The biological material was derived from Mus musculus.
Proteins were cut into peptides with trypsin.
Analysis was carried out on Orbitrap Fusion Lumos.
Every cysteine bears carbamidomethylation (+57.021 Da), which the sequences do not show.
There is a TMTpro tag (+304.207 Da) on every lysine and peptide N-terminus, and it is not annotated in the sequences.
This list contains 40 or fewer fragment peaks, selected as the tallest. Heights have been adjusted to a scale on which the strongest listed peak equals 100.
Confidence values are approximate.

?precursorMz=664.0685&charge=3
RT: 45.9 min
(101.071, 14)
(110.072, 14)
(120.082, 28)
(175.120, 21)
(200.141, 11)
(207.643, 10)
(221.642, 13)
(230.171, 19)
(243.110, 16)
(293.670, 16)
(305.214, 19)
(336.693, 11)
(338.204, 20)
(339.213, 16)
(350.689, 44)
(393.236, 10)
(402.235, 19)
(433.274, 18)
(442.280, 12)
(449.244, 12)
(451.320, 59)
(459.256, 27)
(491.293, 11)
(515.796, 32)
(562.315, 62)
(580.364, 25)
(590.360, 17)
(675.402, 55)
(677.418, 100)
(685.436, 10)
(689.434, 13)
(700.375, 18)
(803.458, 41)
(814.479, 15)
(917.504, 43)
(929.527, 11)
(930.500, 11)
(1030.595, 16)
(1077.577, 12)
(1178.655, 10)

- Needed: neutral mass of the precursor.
  1989.184 Da, obtained as 3 × (m/z − 1.00728).

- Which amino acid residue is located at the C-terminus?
  Residue: lysine (K).

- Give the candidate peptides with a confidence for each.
  QELQNLVAIPEK
Confidence: firm

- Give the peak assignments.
  451.320 (y1 +K), 580.364 (y2 +E), 677.418 (y3 +P), 339.213 (y3(2+)), 433.274 (b1 +Q), 562.315 (b2 +E), 675.402 (b3 +L), 803.458 (b4 +Q), 917.504 (b5 +N), 1030.595 (b6 +L), 243.110 (internal QN), 101.071 (immonium Q), 305.214 (whole tag)

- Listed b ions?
  b1, b2, b3, b4, b5 and b6.